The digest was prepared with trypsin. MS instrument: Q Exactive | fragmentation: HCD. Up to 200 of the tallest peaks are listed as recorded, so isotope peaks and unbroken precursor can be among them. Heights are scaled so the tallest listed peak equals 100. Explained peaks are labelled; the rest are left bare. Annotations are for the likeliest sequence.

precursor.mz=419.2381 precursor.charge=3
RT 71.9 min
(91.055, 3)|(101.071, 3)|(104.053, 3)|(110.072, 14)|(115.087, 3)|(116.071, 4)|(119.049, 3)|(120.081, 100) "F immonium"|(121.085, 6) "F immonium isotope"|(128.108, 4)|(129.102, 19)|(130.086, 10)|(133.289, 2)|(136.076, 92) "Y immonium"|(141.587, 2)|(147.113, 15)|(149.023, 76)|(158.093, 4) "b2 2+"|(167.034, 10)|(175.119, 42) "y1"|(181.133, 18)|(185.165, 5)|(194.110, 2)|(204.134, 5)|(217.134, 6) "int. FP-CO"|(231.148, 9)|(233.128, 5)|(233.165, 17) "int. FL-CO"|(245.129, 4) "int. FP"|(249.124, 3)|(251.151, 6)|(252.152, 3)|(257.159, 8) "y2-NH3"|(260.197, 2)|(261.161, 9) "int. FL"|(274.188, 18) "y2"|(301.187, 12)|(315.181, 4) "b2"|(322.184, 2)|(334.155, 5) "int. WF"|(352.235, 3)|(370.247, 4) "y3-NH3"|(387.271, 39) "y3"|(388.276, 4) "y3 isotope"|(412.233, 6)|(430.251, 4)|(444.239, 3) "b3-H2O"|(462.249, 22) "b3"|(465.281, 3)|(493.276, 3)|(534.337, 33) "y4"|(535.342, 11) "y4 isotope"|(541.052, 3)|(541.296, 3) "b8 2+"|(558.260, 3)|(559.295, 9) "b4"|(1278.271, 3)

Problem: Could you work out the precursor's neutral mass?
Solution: Mass (neutral) 1254.692 Da, computed as (m/z − 1.00728) × 3.

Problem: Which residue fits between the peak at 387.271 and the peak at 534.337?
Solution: The gap is 147.066, which matches phenylalanine (F), residue mass 147.068.

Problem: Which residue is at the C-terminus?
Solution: Arginine, symbol R.

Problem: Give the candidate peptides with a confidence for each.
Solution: KWFPYFLVR
Confidence: 99%

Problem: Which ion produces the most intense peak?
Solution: The peak at m/z 120.081 is assigned to F immonium, which represents the immonium ion of phenylalanine.

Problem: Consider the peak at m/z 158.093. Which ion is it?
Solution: The ion b2 2+ accounts for m/z 158.093: the first 2 residues (KW), charge 2+.

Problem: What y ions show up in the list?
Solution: y1, y2, y3 and y4.

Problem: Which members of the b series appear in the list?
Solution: b2, b3, b4 and b8.